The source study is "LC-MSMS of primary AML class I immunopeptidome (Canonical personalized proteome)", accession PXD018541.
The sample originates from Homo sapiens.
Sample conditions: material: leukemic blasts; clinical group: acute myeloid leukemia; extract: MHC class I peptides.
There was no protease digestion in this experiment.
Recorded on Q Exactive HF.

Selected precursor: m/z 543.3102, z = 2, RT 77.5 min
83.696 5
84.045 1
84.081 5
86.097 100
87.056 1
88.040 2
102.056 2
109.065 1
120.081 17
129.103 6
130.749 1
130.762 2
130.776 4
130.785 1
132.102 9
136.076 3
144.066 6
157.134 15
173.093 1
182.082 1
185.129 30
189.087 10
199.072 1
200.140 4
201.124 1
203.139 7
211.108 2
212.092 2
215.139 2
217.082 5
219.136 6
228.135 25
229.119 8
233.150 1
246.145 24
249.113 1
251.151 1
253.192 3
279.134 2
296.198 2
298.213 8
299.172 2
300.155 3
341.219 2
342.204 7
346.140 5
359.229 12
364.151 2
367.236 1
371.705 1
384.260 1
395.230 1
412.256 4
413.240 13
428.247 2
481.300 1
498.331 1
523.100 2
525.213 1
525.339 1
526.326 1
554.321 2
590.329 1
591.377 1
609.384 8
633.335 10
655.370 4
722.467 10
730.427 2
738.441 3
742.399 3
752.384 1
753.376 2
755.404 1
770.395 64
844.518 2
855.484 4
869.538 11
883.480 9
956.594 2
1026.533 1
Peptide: DTFIRHIAL
Certainty: 0.99
Lower-ranked matches: n/a
Modified residues: none | Monoisotopic mass: 1084.6029 Da | Error: +2.7 ppm | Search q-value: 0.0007 | Precursor neutral mass: 1084.606 Da
Interpreted peaks:
- immonium L/I, 86.097
- a1, 88.040
- immonium F, 120.081
- y1, 132.102
- y2-H2O, 185.129
- a2, 189.087
- b2-H2O, 199.072
- y2, 203.139
- b2, 217.082
- int. HI, 251.151
- y3-H2O, 298.213
- b3-H2O, 346.140
- b3, 364.151
- int. FIRH, 554.321
- y5, 609.384
- b5, 633.335
- y6, 722.467
- a6, 742.399
- b6-H2O, 752.384
- b6-NH3, 753.376
- b6, 770.395
- a7, 855.484
- y7, 869.538
- b7, 883.480